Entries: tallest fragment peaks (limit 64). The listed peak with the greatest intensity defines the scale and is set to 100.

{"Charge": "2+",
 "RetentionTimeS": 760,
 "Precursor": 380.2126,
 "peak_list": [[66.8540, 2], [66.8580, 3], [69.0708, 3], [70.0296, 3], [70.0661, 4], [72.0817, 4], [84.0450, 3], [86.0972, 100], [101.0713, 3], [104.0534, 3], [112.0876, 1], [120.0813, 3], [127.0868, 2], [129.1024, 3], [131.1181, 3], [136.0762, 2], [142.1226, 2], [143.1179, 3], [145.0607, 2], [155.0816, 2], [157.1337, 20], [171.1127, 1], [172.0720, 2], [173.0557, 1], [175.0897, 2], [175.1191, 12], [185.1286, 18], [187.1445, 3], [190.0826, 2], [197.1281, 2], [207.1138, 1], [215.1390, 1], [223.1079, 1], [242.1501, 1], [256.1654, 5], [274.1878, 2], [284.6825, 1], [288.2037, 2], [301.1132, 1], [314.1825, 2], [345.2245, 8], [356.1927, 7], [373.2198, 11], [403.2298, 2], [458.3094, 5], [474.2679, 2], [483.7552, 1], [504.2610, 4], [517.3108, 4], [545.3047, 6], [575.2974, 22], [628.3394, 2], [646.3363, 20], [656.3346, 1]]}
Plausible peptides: {"IAAMPTR": "99%"}
PTMs: none
Theoretical neutral mass: 758.4109 Da
Mass error: -0.3 ppm
Intensity explained: 70%
Cleavages seen: 5 of 6
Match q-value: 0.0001
Precursor neutral mass: 758.411 Da
Fragment assignments:
Imm-P	70.0661
Imm-L/I	86.0972
Imm-M	104.0534
Imm-R-NH3	112.0876
a2	157.1337
y1	175.1191
b2	185.1286
b3	256.1654
y3-NH3	356.1927
y3	373.2198
y4	504.2610
y5	575.2974
y6	646.3363

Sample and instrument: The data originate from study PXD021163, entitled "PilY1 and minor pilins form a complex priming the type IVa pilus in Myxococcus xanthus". Sample from Myxococcus xanthus DK 1622. Proteolysis: trypsin. Instrument used: Q Exactive.